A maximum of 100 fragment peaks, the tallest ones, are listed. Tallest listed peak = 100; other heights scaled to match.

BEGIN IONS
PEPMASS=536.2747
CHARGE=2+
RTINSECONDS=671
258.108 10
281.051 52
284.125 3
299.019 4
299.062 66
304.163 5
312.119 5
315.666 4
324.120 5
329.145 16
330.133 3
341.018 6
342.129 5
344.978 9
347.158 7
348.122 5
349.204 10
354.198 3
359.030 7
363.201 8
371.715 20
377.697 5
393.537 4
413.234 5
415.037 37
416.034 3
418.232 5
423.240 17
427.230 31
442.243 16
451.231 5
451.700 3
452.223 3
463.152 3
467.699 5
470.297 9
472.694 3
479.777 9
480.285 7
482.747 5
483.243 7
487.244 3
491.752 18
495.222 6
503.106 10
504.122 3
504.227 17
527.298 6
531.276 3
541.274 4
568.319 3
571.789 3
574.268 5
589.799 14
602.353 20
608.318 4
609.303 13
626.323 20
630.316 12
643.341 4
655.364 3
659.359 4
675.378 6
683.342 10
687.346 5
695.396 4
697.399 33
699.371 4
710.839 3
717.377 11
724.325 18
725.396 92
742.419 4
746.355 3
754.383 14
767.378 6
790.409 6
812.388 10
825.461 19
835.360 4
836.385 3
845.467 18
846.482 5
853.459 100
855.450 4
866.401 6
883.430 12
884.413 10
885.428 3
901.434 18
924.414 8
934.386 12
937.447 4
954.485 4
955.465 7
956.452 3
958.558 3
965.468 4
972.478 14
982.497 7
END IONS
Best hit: VADRPSVQEA, 0.99
Molecular formula: C44H74N14O17; Monoisotopic mass: 1070.5356 Da; Error: -0.7 ppm; Explained intensity: 43%; Backbone bonds with an ion: 7 of 9; Protein: Glutathione S-transferase (gst, Q1CZB6); Taxon: Myxococcus xanthus; Precursor neutral mass: 1070.535 Da; Residues whose order the peaks leave open: D3-R4, P5-S6
Ion assignments: {"y3-H2O": 329.15, "y3-NH3": 330.13, "y3": 347.16, "b7-H2O 2+": 354.20, "b7 2+": 363.20, "b8 2+": 427.23, "b4": 442.24, "b9-H2O 2+": 482.75, "b9-NH3 2+": 483.24, "b9 2+": 491.75, "b6-H2O": 608.32, "b6-NH3": 609.30, "b6": 626.32, "y6": 630.32, "a7": 697.40, "b7": 725.40, "a8": 825.46, "b8": 853.46, "y8-H2O": 883.43, "y8-NH3": 884.41, "y8": 901.43, "b9-NH3": 965.47, "y9": 972.48, "b9": 982.50}

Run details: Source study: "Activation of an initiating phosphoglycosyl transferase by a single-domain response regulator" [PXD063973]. The material is from Myxococcus xanthus DK 1622. Sample details: strain: DK1622 background; material: cells. Protein digestion was performed with trypsin. Recorded with HCD fragmentation (instrument: Orbitrap Exploris 480).